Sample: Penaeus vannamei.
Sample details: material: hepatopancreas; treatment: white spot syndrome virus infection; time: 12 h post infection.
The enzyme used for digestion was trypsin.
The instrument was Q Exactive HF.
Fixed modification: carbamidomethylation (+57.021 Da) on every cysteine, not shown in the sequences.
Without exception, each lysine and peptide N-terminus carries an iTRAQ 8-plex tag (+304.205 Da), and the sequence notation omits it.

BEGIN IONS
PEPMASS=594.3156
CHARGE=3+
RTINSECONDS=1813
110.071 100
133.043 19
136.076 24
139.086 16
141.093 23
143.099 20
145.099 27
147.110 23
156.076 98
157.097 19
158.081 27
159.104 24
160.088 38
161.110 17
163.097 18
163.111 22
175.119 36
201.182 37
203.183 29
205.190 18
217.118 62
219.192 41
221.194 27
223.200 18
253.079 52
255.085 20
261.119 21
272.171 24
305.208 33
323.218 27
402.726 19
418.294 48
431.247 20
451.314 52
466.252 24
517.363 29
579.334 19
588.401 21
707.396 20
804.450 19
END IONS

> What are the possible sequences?
  IVACDGGPGALGHPR | 99%

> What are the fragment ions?
110.071: imm. H
133.043: imm. C(cam)
175.119: y1
272.171: y2
402.726: y8++
418.294: b1
466.252: y4
517.363: b2
579.334: y5
588.401: b3
707.396: y7
804.450: y8

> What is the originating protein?
NADH dehydrogenase (C7M84_010136, A0A423T573), residues 81 to 95.

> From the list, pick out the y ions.
y1, y2, y4, y5, y7 and y8.

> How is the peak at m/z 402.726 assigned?
m/z 402.726 is y8++: the last 8 residues (PGALGHPR), charge 2+.